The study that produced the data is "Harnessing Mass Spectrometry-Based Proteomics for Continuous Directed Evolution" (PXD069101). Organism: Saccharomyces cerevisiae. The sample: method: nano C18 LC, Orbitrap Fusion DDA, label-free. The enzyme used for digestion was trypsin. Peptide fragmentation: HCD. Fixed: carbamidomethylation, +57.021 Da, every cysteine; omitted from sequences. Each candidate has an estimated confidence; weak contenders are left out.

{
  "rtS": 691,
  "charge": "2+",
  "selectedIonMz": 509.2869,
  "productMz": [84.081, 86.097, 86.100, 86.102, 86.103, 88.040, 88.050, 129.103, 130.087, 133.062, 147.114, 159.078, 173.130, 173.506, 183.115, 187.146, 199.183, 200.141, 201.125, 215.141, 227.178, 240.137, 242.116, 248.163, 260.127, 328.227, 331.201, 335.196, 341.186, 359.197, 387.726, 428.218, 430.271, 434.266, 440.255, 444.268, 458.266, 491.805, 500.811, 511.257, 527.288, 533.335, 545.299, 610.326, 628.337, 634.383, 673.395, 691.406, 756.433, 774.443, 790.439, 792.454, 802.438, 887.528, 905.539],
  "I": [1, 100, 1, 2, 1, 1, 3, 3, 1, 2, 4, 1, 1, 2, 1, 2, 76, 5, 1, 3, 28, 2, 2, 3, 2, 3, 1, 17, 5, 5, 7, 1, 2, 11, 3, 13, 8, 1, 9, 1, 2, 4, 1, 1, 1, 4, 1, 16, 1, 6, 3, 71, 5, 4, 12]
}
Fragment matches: 147.114 = y1, 790.439 = y7, 129.103 = y1-H2O, 130.087 = y1-NH3, 215.141 = y4-NH3^2+, 200.141 = a2, 84.081 = immonium K-NH3, 86.097 = immonium L/I
Assignment: NLSQESVLK
Posterior probability: 90%
Mods: none
Formula: C43H76N12O16
Monoisotopic mass: 1016.5502 Da
Intensity explained: 26%
Backbone bonds with an ion: 2 of 8
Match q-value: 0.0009
Protein match: ER membrane protein complex subunit 2 (EMC2, P47133)
Residues: 142-150
Organism: Saccharomyces cerevisiae